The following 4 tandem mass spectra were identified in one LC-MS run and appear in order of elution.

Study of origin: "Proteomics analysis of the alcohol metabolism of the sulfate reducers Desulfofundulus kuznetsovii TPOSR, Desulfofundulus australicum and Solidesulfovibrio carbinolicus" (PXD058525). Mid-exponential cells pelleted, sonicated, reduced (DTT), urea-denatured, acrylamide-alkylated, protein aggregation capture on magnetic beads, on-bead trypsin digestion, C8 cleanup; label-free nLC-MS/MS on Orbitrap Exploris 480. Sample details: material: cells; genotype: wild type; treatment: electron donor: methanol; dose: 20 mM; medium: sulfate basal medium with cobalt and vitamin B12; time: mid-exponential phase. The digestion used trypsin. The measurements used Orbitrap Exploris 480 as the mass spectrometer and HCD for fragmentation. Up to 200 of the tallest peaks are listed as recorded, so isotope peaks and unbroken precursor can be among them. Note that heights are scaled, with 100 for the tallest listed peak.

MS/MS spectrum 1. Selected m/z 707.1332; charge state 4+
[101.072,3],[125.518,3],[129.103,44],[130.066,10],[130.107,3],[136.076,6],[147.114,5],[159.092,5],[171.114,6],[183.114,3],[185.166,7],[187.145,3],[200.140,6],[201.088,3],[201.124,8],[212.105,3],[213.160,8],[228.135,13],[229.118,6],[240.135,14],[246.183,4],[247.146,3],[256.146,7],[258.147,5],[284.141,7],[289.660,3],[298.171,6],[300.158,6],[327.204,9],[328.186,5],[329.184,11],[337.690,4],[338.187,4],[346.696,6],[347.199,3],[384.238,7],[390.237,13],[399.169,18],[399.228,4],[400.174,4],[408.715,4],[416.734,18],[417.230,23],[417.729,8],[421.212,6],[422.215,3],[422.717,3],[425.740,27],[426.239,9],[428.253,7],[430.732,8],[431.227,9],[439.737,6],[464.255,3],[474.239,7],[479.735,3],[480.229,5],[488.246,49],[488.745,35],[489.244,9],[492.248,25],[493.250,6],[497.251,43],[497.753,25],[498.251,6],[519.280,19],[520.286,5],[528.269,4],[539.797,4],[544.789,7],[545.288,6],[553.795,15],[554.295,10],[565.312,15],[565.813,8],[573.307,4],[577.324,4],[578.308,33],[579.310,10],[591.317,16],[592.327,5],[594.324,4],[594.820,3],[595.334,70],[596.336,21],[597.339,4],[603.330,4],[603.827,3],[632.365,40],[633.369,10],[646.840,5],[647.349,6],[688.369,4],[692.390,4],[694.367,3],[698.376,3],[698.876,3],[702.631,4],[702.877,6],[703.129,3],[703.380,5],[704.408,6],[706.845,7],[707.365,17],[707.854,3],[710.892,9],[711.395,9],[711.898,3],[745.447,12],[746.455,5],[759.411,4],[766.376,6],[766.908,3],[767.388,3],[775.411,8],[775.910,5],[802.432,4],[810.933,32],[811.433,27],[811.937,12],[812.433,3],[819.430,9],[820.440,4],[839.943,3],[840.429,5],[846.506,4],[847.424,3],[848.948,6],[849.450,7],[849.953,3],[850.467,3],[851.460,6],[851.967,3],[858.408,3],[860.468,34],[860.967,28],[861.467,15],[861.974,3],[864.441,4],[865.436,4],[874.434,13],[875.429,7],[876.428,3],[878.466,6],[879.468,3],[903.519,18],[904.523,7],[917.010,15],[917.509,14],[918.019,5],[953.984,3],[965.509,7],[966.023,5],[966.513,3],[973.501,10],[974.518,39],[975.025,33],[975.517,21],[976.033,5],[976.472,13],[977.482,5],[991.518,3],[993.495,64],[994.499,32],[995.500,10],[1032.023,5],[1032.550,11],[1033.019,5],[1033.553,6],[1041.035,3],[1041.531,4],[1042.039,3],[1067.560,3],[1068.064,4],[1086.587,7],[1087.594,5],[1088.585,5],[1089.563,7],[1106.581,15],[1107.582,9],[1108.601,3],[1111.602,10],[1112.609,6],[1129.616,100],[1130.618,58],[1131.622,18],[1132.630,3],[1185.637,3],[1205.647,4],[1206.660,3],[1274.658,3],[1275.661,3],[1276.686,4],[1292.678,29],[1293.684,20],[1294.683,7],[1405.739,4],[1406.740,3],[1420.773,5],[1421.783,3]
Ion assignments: 147.11 = y1; 246.18 = y2; 390.24 = y4; 519.28 = y5; 632.37 = y6; 745.45 = y7; 846.51 = y8; 903.52 = y9; 1129.62 = y11; 565.31 = y11(2+); 1292.68 = y12; 646.84 = y12(2+); 1420.77 = y13; 710.89 = y13(2+); 775.41 = y14(2+); 810.93 = y15(2+); 860.47 = y16(2+); 917.01 = y17(2+); 974.52 = y18(2+); 1067.56 = y19(2+); 228.14 = b2; 384.24 = b3; 595.33 = b5; 298.17 = b5(2+); 692.39 = b6; 346.70 = b6(2+); 878.47 = b7; 439.74 = b7(2+); 993.50 = b8; 497.25 = b8(2+); 1106.58 = b9; 553.80 = b9(2+); 1205.65 = b10; 603.33 = b10(2+); 1276.69 = b11; 1405.74 = b12; 848.95 = b14(2+); 1041.04 = b18(2+); 129.10 = y1-H2O; 1111.60 = y11-H2O; 1274.66 = y12-H2O; 766.91 = y14-NH3(2+); 851.46 = y16-H2O(2+); 965.51 = y18-H2O(2+); 577.32 = b5-H2O; 578.31 = b5-NH3; 289.66 = b5-NH3(2+); 337.69 = b6-H2O(2+); 338.19 = b6-NH3(2+); 430.73 = b7-H2O(2+); 431.23 = b7-NH3(2+); 976.47 = b8-NH3; 488.25 = b8-H2O(2+); 1089.56 = b9-NH3; 544.79 = b9-H2O(2+); 594.32 = b10-H2O(2+); 839.94 = b14-H2O(2+); 840.43 = b14-NH3(2+); 1032.02 = b18-H2O(2+); 101.07 = a1; 200.14 = a2; 850.47 = a7; 702.63 = p-H2O(4+); 702.88 = p-NH3(4+); 171.11 = internal VA; 185.17 = internal IV-CO; 201.09 = internal AE; 201.12 = internal DI-CO; 212.11 = internal PN; 213.16 = internal IV; 229.12 = internal DI; 240.14 = internal EK-H2O; 256.15 = internal PW-CO; 258.15 = internal EK; 284.14 = internal PW; 300.16 = internal VAE; 328.19 = internal DIV; 329.18 = internal AEK; 399.17 = internal PWD; 399.23 = internal DIVA; 421.21 = internal EKY; 428.25 = internal VAEK; 492.25 = internal AEKY; 136.08 = imm Y; 159.09 = imm W; 130.11 = y1-H2O M+1; 347.20 = b6(2+) M+1; 400.17 = internal PWD M+1; 422.22 = internal EKY M+1; 488.75 = b8-H2O(2+) M+1; 489.24 = b8-H2O(2+) M+2; 493.25 = internal AEKY M+1; 497.75 = b8(2+) M+1; 498.25 = b8(2+) M+2; 520.29 = y5 M+1; 545.29 = b9-H2O(2+) M+1; 554.30 = b9(2+) M+1; 565.81 = y11(2+) M+1; 579.31 = b5-NH3 M+1; 594.82 = b10-H2O(2+) M+1; 596.34 = b5 M+1; 597.34 = b5 M+2; 603.83 = b10(2+) M+1; 633.37 = y6 M+1; 703.13 = p-NH3(4+) M+1; 703.38 = p-NH3(4+) M+2; 711.40 = y13(2+) M+1; 711.90 = y13(2+) M+2; 746.46 = y7 M+1; 775.91 = y14(2+) M+1; 811.43 = y15(2+) M+1; 811.94 = y15(2+) M+2; 812.43 = y15(2+) M+3; 849.45 = b14(2+) M+1; 849.95 = b14(2+) M+2; 851.97 = y16-H2O(2+) M+1; 860.97 = y16(2+) M+1; 861.47 = y16(2+) M+2; 861.97 = y16(2+) M+3; 879.47 = b7 M+1; 904.52 = y9 M+1; 917.51 = y17(2+) M+1; 918.02 = y17(2+) M+2; 975.03 = y18(2+) M+1; 977.48 = b8-NH3 M+1; 994.50 = b8 M+1; 995.50 = b8 M+2; 1041.53 = b18(2+) M+1; 1042.04 = b18(2+) M+2; 1068.06 = y19(2+) M+1; 1107.58 = b9 M+1; 1112.61 = y11-H2O M+1; 1130.62 = y11 M+1; 1131.62 = y11 M+2; 1132.63 = y11 M+3; 1206.66 = b10 M+1; 1275.66 = y12-H2O M+1; 1293.68 = y12 M+1; 1294.68 = y12 M+2; 1406.74 = b12 M+1; 1421.78 = y13 M+1
Possible sequences:
- QVRPNPWDIVAEKYPEGTILEGSVK, high
Explained intensity: 81% | Residues whose order the peaks leave open: Q1-V2, P4-N5, P15-E16, G22-S23

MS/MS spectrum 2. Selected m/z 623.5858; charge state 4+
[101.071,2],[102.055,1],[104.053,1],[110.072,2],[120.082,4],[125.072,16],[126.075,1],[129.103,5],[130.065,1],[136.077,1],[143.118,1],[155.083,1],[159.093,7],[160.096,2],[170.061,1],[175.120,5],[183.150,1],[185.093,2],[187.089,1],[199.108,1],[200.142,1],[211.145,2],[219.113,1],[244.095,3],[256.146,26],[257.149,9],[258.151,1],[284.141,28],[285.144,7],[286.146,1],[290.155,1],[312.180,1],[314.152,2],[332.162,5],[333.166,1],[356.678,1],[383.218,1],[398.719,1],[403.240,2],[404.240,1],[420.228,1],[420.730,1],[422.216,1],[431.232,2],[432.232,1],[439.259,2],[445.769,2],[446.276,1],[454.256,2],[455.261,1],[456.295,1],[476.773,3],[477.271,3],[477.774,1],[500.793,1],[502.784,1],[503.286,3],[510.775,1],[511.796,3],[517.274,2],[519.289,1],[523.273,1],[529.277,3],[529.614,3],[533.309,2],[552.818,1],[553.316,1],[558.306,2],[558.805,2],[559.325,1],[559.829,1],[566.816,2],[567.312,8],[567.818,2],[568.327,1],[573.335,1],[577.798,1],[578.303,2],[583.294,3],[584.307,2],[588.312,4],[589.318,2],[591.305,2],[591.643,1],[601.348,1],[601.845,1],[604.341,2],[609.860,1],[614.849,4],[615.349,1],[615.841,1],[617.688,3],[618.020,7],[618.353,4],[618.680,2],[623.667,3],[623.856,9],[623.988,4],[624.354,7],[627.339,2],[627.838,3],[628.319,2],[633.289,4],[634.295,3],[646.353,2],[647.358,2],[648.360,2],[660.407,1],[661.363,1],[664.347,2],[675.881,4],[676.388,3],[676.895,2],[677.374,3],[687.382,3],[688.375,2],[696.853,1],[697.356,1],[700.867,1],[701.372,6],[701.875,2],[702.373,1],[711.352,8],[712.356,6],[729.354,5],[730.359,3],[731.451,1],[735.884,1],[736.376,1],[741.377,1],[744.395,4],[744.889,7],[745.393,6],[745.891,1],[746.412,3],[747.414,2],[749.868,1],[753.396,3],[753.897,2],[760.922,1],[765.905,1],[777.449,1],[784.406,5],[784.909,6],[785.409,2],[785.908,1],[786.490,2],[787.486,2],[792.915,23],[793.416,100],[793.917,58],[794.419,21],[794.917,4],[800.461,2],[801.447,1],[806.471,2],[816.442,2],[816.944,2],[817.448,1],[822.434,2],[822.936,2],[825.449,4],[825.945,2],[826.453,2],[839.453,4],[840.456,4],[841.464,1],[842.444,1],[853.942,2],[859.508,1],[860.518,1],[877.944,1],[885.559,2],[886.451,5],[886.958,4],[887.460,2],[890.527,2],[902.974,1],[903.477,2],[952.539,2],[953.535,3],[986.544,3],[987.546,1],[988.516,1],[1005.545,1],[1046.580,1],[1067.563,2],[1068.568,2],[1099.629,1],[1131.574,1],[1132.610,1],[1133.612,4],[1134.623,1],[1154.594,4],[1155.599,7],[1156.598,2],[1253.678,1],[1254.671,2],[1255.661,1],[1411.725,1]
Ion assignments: 175.12 = y1; 517.27 = y4; 588.31 = y5; 687.38 = y6; 800.46 = y7; 986.54 = y8; 1099.63 = y9; 760.92 = y13(2+); 825.45 = y14(2+); 741.38 = y19(3+); 793.42 = y20(3+); 729.35 = b6; 842.44 = b7; 628.32 = b11(2+); 696.85 = b12(2+); 753.40 = b13(2+); 902.97 = b15(2+); 816.44 = y14-H2O(2+); 711.35 = b6-H2O; 422.22 = internal NGLH; 102.06 = imm E; 110.07 = imm H; 159.09 = imm W; 160.10 = imm W M+1; 589.32 = y5 M+1; 697.36 = b12(2+) M+1; 712.36 = b6-H2O M+1; 730.36 = b6 M+1; 753.90 = b13(2+) M+1; 816.94 = y14-H2O(2+) M+1; 817.45 = y14-H2O(2+) M+2; 825.95 = y14(2+) M+1; 826.45 = y14(2+) M+2; 903.48 = b15(2+) M+1; 987.55 = y8 M+1
Possible sequences:
- IREDNTIENGLHLWIVADNIR, high
Explained intensity: 26% | Residues whose order the peaks leave open: E3-T6, N9-L11, D18-I20

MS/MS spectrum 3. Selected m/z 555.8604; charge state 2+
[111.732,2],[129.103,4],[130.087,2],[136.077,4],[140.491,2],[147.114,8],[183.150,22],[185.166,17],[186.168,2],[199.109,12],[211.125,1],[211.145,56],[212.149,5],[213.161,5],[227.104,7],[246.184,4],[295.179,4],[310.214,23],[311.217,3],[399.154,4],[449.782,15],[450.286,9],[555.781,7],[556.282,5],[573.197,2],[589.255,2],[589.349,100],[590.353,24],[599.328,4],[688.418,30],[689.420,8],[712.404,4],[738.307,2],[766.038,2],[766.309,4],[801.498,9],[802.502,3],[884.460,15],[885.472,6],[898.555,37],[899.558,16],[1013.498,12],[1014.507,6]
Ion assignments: 589.35 = y5; 295.18 = y5(2+); 688.42 = y6; 801.50 = y7; 898.56 = y8; 449.78 = y8(2+); 213.16 = b2; 310.21 = b3; 185.17 = a2; 183.15 = internal PL-CO; 211.15 = internal PL; 186.17 = a2 M+1; 212.15 = internal PL M+1; 311.22 = b3 M+1; 450.29 = y8(2+) M+1; 590.35 = y5 M+1; 689.42 = y6 M+1; 802.50 = y7 M+1; 899.56 = y8 M+1
Possible sequences:
- LVPLVPLFGR, fairly high
Explained intensity: 76% | Residues whose order the peaks leave open: L1-V2, P6-R10

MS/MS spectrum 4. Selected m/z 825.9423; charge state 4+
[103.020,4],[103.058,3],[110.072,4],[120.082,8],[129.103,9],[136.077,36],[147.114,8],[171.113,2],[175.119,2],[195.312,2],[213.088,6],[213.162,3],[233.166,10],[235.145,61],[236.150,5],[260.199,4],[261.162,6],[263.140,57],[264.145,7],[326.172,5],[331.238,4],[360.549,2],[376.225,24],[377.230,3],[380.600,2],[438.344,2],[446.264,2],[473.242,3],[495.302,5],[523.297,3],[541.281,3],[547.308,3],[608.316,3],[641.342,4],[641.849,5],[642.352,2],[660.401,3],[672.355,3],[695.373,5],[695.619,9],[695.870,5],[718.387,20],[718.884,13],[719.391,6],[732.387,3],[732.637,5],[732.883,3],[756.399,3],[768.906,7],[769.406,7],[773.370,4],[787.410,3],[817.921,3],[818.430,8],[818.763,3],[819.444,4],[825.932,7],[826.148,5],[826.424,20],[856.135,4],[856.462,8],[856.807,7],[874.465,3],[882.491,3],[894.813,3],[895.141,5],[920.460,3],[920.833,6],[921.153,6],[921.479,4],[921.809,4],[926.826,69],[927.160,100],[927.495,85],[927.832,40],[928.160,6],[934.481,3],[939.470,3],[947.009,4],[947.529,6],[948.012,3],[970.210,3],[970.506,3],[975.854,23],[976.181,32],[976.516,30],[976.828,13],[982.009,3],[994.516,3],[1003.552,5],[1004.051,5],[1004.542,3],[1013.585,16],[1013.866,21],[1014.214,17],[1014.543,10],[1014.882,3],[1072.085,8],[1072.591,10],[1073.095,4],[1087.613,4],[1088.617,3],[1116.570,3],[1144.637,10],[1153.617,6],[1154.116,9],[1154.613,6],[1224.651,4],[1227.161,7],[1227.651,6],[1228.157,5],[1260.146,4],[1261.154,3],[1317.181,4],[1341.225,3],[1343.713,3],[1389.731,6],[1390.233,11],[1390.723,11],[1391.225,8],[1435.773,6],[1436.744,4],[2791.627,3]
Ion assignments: 147.11 = y1; 260.20 = y2; 331.24 = y3; 446.26 = y4; 547.31 = y5; 660.40 = y6; 1087.61 = y10; 1144.64 = y11; 641.34 = y12(2+); 1435.77 = y14; 718.39 = y14(2+); 768.91 = y15(2+); 818.43 = y16(2+); 882.49 = y17(2+); 947.01 = y18(2+); 1003.55 = y19(2+); 1072.09 = y20(2+); 1153.62 = y21(2+); 769.41 = y21(3+); 1227.16 = y22(2+); 856.14 = y23(3+); 1341.23 = y24(2+); 1389.73 = y25(2+); 926.83 = y25(3+); 975.85 = y26(3+); 263.14 = b2; 376.23 = b3; 523.30 = b4; 982.01 = b16(2+); 129.10 = y1-H2O; 695.87 = b11-H2O(2+); 874.47 = b14-NH3(2+); 235.15 = a2; 495.30 = a4; 213.09 = internal PD; 213.16 = internal VL; 233.17 = internal LF-CO; 261.16 = internal LF; 326.17 = internal PDI; 473.24 = internal LFPD; 773.37 = internal PDIFYH; 110.07 = imm H; 120.08 = imm F; 136.08 = imm Y; 236.15 = a2 M+1; 264.15 = b2 M+1; 377.23 = b3 M+1; 641.85 = y12(2+) M+1; 642.35 = y12(2+) M+2; 718.88 = y14(2+) M+1; 719.39 = y14(2+) M+2; 856.46 = y23(3+) M+1; 927.16 = y25(3+) M+1; 927.50 = y25(3+) M+2; 927.83 = y25(3+) M+3; 976.18 = y26(3+) M+1; 976.52 = y26(3+) M+2; 1004.05 = y19(2+) M+1; 1072.59 = y20(2+) M+1; 1073.10 = y20(2+) M+2; 1088.62 = y10 M+1; 1154.12 = y21(2+) M+1; 1154.61 = y21(2+) M+2; 1390.23 = y25(2+) M+1; 1390.72 = y25(2+) M+2; 1391.23 = y25(2+) M+3
Possible sequences:
- YVLFPDIFYHLEKVTPGHGGEIQLTDALK, high
Explained intensity: 75% | Residues whose order the peaks leave open: Y1-V2, G20-Q23